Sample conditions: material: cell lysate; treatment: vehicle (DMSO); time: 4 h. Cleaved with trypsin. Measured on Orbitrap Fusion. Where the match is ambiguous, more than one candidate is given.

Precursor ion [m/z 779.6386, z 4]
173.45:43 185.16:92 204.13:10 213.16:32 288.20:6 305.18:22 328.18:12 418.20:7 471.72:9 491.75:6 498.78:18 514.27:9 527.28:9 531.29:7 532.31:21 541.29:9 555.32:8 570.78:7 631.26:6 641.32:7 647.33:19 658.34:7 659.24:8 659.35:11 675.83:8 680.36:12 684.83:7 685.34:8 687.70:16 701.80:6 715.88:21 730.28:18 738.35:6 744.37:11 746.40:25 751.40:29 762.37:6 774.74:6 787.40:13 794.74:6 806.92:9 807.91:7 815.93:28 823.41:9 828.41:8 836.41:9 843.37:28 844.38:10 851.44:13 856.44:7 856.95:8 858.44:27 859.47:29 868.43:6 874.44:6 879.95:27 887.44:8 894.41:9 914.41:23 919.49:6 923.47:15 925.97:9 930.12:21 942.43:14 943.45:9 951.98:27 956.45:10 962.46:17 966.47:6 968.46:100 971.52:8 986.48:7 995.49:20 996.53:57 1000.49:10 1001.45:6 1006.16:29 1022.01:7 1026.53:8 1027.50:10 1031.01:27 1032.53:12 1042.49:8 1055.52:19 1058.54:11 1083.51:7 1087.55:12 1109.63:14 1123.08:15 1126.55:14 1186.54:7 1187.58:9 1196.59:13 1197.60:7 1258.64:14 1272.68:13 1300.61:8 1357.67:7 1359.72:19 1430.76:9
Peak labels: 185.16 (a2+); 204.13 (y2+); 213.16 (b2+); 305.18 (y3+); 328.18 (b3+); 471.72 (b8++); 498.78 (y9++); 532.31 (y5+); 555.32 (y10++); 647.33 (y6+); 680.36 (y12++); 715.88 (y13++); 746.40 (y7+); 751.40 (y14++); 794.74 (y24+++); 806.92 (y15-H2O++); 815.93 (y15++); 851.44 (y16++); 859.47 (y8+); 879.95 (y17++); 923.47 (y18++); 930.12 (y27+++); 942.43 (b8+); 951.98 (y19++); 968.46 (y28+++); 986.48 (y20-H2O++); 995.49 (y20++); 996.53 (y9+); 1006.16 (y29+++); 1022.01 (y21-H2O++); 1031.01 (y21++); 1055.52 (b9+); 1087.55 (y22++); 1109.63 (y10+); 1123.08 (y23++); 1126.55 (b10+); 1272.68 (y11+); 1359.72 (y12+); 1430.76 (y13+)
Proposed peptide: VLDYNEHALASGSGAEAASYIHLVDQVTGK (99%)
Error: -0.2 ppm | Intensity explained: 59% | Cleavages seen: 25 of 29 | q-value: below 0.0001 | Protein: 2-isopropylmalate synthase (leuA, A0ABV1D0U2) | Location: 498-527 | Neutral mass: 3114.525 Da